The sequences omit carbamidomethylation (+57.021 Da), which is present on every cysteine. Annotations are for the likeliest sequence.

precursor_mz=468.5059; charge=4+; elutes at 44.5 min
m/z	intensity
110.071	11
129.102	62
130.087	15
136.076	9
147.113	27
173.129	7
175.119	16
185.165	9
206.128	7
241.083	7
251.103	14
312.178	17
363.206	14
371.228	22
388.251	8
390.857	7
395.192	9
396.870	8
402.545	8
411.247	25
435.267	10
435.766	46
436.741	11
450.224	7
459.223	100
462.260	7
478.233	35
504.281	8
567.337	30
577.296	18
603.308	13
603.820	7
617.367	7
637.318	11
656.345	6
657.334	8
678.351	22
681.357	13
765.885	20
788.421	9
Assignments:
y1 +R: 175.119
y2 +H: 312.178
y3 +V: 411.247
y3++: 206.128
y5 +GV: 567.337
y11++: 637.318
y14++ +SAV: 765.885
b11++: 603.308
b11+++: 402.545
b13++ +VG: 681.357
int(LVSA): 371.228
imm(H): 110.071
Best candidate: KLVSAVSHMHDVGVVHR
Confidence: very high
Molecular formula: C81H135N27O22S
Calculated monoisotopic mass: 1869.9996 Da
Precursor error: -2.7 ppm
Matched intensity: 28%
Protein's organism: Homo sapiens
Measured neutral mass: 1869.994 Da
Residues whose order the peaks leave open: K1-V3, S4-V6, S7-D11

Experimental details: The sample under study is from Homo sapiens. Recorded for this sample: material: cultured breast cancer cells. Digestion enzyme: trypsin. Precursor fragmentation: HCD.